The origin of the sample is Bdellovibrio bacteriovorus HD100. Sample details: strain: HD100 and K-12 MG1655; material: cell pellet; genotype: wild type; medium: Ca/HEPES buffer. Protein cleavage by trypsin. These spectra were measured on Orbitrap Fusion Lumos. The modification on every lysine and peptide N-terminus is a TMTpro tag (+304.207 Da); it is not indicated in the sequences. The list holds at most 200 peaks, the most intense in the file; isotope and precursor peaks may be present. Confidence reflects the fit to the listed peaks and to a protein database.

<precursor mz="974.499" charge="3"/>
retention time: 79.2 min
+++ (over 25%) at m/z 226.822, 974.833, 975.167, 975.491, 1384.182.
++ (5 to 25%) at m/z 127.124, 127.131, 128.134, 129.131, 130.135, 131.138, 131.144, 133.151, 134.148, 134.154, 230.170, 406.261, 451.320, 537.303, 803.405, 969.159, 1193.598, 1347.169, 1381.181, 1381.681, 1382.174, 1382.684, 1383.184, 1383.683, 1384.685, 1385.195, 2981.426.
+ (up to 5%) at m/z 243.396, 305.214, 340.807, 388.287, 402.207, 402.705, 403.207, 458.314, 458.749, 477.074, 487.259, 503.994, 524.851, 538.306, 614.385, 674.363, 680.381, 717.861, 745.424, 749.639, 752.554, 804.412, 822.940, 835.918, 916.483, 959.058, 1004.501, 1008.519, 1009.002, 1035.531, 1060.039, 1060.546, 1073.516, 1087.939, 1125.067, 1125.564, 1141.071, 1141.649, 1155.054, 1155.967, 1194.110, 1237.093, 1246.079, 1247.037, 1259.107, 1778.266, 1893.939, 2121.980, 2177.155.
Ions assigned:
- reporter, 131.14
- reporter, 130.14
- reporter, 129.13
- reporter, 131.14
- reporter, 134.15
- reporter, 134.15
- reporter, 133.15
- reporter, 127.12
- reporter, 128.13
- reporter, 127.13
- y1, 451.32
- b1, 406.26
- b4, 803.41
- b2, 537.30
- cleaved tag, 305.21
- b5, 916.48
- b3, 674.36
- y2, 614.39
- y14++ isotope, 1060.55
- y14++, 1060.04
- y8++, 717.86
- b2 isotope, 538.31
- y5, 1035.53
- b5++, 458.75
- b4 isotope, 804.41
- b4++, 402.21
Matches:
- TMHEIITEVERNEEEYYK (0.99)
Molecular formula: C116[13C]14H203N27[15N]4O42S
Calculated mass: 2920.4774 Da
Share of listed intensity explained: 29%
Cleavages seen: 9 of 17
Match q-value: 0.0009
Organism: Bdellovibrio bacteriovorus
Neutral mass: 2920.475 Da
Residues the ladder does not order: I6-E10, R11-E13, E14-Y16